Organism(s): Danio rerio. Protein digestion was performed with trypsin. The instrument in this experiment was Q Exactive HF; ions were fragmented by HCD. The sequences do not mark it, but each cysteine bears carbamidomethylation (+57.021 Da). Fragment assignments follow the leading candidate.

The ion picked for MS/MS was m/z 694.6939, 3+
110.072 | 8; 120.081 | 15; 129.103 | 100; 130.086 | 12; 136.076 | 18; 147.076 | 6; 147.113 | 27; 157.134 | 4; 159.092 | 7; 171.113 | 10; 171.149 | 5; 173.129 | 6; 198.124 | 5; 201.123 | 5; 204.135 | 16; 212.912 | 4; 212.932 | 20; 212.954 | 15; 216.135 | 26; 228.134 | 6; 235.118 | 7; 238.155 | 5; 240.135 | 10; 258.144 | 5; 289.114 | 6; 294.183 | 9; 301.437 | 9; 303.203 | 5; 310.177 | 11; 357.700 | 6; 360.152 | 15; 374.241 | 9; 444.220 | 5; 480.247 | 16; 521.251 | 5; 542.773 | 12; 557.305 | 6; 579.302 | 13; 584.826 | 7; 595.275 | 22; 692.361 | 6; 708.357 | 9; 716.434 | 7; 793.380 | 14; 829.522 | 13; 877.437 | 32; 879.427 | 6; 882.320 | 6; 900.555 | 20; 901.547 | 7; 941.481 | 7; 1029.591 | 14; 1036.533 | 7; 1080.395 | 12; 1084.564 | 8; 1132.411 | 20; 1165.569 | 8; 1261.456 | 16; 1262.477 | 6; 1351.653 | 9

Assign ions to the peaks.
110.072: immonium H
120.081: immonium F
129.103: y1-H2O
130.086: y1-NH3
147.113: y1
159.092: immonium W
173.129: a2
201.123: b2
294.183: y2
357.700: b7-NH3++
480.247: y4
595.275: y5
708.357: y6
793.380: y14++
877.437: y16++
941.481: y17++
1036.533: y10
1165.569: y11
1351.653: y12

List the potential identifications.
ISKPAPHWEGTAVIN[+0.9840]GEFK (firm, 99%)

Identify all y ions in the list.
y1, y2, y4, y5, y6, y10, y11, y12, y14, y16 and y17.